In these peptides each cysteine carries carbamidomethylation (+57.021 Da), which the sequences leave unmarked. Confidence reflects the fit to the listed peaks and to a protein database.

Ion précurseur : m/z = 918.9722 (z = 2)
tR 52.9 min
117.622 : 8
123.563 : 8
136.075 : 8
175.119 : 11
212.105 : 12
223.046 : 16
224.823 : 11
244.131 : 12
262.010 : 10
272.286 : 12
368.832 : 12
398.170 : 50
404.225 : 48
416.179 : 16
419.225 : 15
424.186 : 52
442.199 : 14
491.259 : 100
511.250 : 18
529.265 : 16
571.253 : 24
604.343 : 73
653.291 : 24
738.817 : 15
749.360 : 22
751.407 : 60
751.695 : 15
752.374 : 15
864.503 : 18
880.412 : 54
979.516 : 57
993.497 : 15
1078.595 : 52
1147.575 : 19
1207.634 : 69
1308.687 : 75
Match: DAQTLTEVDLFISTQR
Assignment confidence: 0.99
Formula: C79H129N21O29
Monoisotopic mass: 1835.9265 Da
Explained intensity: 63%
Backbone bonds with an ion: 11 of 15
Source protein: Amyloid-beta A4 precursor protein-binding family A member 2 (APBA2, Q99767)
Precursor neutral mass: 1835.930 Da
Stretches of unproven order: D1-T4, T14-Q15
Fragment ions:
| m/z | ion |
|---|---|
| 175.119 | y1 |
| 404.225 | y3 |
| 491.259 | y4 |
| 604.343 | y5 |
| 751.407 | y6 |
| 864.503 | y7 |
| 979.516 | y8 |
| 1078.595 | y9 |
| 1207.634 | y10 |
| 1308.687 | y11 |
| 416.179 | b4 |
| 529.265 | b5 |
| 398.170 | b4-H2O |
| 511.250 | b5-H2O |

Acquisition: Source species: Homo sapiens. How were the ions fragmented? By HCD.